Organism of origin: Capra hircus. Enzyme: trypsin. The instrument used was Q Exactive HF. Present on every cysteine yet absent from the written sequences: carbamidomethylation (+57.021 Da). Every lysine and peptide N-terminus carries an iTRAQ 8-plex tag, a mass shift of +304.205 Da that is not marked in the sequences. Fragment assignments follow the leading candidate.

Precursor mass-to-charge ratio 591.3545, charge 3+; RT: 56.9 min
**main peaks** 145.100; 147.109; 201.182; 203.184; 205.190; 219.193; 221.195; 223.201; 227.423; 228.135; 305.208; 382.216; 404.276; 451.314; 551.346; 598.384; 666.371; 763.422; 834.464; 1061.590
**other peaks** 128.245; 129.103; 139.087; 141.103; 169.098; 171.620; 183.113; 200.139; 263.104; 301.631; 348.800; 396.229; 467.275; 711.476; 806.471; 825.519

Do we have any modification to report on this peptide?
Negative.

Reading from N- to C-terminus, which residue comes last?
Lysine [K].

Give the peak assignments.
451.31 (y1) | 598.38 (y2) | 711.48 (y3) | 825.52 (y4) | 404.28 (b1) | 551.35 (b2) | 666.37 (b3) | 763.42 (b4) | 834.46 (b5) | 1061.59 (b7) | 806.47 (a5) | 169.10 (internal PA) | 200.14 (internal LN-CO) | 228.14 (internal LN) | 263.10 (internal FD) | 305.21 (tag ion)

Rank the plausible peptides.
VFDPALNLFK [0.99]

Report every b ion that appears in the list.
b1, b2, b3, b4, b5 and b7.

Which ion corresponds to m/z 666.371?
Peak m/z 666.371 -> b3: the first 3 residues (VFD), charge 1+.